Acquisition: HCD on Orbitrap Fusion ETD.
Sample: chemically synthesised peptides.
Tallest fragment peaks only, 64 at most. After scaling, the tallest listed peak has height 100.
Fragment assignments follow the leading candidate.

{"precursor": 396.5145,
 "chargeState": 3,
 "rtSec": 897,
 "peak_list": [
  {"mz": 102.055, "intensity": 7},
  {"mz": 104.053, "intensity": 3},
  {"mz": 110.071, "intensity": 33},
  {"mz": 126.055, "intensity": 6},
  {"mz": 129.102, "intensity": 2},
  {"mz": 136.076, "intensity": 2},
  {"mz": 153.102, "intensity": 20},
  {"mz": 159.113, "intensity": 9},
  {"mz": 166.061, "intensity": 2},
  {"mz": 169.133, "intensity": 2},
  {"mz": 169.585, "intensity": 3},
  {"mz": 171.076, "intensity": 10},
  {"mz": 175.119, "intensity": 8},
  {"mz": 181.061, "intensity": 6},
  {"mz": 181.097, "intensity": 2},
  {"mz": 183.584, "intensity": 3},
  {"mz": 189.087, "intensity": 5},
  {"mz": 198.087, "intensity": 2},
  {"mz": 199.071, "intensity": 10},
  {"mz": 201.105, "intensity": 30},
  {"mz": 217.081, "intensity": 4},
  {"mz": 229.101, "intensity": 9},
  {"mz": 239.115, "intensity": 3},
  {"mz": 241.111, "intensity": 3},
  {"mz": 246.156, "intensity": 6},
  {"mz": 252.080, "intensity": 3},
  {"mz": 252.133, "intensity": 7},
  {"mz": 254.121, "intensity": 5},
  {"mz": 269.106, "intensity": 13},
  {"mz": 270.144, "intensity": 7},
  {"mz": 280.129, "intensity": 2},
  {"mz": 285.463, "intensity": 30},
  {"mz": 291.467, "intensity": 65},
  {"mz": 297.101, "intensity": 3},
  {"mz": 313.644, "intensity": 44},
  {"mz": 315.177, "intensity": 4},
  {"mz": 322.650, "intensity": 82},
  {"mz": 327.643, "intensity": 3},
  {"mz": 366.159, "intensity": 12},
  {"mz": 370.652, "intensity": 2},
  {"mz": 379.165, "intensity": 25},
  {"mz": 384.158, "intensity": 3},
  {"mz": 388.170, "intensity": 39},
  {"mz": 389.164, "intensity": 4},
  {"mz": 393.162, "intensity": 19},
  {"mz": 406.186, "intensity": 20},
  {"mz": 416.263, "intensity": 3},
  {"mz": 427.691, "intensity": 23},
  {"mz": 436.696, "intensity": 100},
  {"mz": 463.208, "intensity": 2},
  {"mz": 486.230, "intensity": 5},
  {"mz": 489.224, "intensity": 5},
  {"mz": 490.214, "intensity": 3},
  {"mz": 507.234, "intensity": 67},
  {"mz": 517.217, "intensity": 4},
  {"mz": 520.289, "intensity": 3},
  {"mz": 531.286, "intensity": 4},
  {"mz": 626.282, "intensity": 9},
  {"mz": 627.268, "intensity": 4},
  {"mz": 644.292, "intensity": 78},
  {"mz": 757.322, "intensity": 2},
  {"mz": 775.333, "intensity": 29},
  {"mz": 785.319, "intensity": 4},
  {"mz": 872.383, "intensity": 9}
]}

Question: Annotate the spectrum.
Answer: 175.119 -> y1 | 246.156 -> y2 | 406.186 -> y3 | 507.234 -> y4 | 254.121 -> y4²⁺ | 644.292 -> y5 | 322.650 -> y5²⁺ | 775.333 -> y6 | 388.170 -> y6²⁺ | 872.383 -> y7 | 436.696 -> y7²⁺ | 291.467 -> y7³⁺ | 486.230 -> y8²⁺ | 217.081 -> b2 | 389.164 -> y3-NH3 | 489.224 -> y4-H2O | 626.282 -> y5-H2O | 627.268 -> y5-NH3 | 313.644 -> y5-H2O²⁺ | 757.322 -> y6-H2O | 379.165 -> y6-H2O²⁺ | 427.691 -> y7-H2O²⁺ | 199.071 -> b2-H2O | 102.055 -> a1 | 189.087 -> a2 | 201.105 -> internal PM-CO | 229.101 -> internal PM | 239.115 -> internal HT | 241.111 -> internal MH-CO | 269.106 -> internal MH | 366.159 -> internal PMH | 104.053 -> imm. M | 110.071 -> imm. H

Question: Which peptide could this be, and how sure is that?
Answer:
  ESVPMHTC(+57.02)AR | firm